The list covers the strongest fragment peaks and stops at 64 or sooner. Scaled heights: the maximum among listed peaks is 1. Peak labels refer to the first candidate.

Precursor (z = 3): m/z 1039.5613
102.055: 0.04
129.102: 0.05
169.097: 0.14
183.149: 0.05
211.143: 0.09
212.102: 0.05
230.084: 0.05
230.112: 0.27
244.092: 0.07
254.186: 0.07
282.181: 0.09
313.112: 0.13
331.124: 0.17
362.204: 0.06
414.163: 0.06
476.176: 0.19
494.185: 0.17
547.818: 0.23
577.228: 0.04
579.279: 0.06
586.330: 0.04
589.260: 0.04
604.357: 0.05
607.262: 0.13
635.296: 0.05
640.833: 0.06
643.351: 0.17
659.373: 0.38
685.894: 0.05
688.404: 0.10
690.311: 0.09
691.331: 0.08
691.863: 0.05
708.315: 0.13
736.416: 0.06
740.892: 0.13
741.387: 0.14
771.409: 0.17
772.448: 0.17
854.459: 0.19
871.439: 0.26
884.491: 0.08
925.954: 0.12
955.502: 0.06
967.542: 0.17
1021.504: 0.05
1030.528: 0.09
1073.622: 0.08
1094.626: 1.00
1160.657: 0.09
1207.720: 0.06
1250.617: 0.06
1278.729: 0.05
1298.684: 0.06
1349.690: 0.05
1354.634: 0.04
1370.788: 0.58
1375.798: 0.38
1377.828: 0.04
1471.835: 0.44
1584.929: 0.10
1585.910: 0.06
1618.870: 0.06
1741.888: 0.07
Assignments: y5 (586.330); y6 +G (643.351); y7 +Q (771.409); y8 +I (884.491); y10 +PL (1094.626); y10^2+ (547.818); y11 +I (1207.720); y11^2+ (604.357); y13 +PA (1375.798); y13^2+ (688.404); y15 +NE (1618.870); b2 +IP (211.143); b9 (854.459); b10 +I (967.542); b13 +TTE (1298.684); b17 (1741.888); a2 (183.149); PAI internal (282.181); imm E (102.055)
First choice: IPSVSEAGIITTETVNEPAIPLIQGPVQSR 0.90
Theoretical neutral mass: 3115.6765 Da
Precursor error: -4.6 ppm
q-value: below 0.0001
Observed mass: 3115.662 Da
Stretches of unproven order: I1-P2, S3-I9, T11-E13, T14-V15, N16-E17, P18-A19, P21-L22, P26-R30
Likely also present: DNTYITPLSTSILPSITNK [z=2] - b3 (331.124); y3 (362.204); b4 (494.185); y6 (659.373); b6 (708.315); y10 (1073.622); y13 (1370.788); y14 (1471.835)

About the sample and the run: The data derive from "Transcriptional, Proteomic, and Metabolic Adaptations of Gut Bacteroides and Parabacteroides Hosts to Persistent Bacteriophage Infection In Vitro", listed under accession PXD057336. Cleaved with trypsin. Fragment spectra were generated by HCD and measured on Orbitrap Exploris 480.